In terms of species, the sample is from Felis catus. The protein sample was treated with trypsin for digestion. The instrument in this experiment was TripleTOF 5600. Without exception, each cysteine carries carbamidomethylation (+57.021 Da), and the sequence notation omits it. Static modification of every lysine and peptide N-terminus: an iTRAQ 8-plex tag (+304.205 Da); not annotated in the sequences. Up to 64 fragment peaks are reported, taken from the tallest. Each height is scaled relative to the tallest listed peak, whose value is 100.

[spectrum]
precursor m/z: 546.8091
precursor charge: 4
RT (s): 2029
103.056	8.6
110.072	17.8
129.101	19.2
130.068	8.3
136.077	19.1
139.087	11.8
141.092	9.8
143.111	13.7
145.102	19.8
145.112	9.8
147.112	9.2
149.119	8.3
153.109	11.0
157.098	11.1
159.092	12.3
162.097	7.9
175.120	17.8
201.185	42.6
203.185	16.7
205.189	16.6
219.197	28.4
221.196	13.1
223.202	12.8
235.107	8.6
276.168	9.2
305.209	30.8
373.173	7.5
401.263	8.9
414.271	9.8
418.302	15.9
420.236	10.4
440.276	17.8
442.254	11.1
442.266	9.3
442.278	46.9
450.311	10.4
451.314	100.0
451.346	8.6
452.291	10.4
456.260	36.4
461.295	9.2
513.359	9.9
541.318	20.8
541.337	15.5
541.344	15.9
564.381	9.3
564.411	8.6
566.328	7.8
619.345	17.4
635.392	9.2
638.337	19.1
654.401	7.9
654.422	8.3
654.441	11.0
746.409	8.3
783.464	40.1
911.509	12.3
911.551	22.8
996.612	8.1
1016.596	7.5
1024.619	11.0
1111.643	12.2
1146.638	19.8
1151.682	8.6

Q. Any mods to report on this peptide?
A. The answer is no.

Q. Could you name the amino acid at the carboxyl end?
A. K, lysine.

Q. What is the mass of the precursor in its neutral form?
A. 2183.207 Da; that is (m/z − 1.00728) times 4.

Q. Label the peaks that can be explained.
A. 451.31 y1+ +K, 635.39 y3+ +SP, 442.27 b1+ +H, 541.34 b2+ +V, 654.42 b3+ +I, 783.46 b4+ +E, 911.51 b5+ +Q, 456.26 b5++, 1024.62 b6+ +L, 1111.64 b7+ +S, 619.35 b9-H2O++, 414.27 a1+, 996.61 a6+, 110.07 imm(H), 305.21 intact tag

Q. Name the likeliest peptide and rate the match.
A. HVIEQLSSGFFSPK
Certainty: 0.99

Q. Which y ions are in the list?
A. y1 and y3.

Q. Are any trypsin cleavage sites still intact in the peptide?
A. No missed sites.

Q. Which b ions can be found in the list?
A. b1, b2, b3, b4, b5, b6 and b7.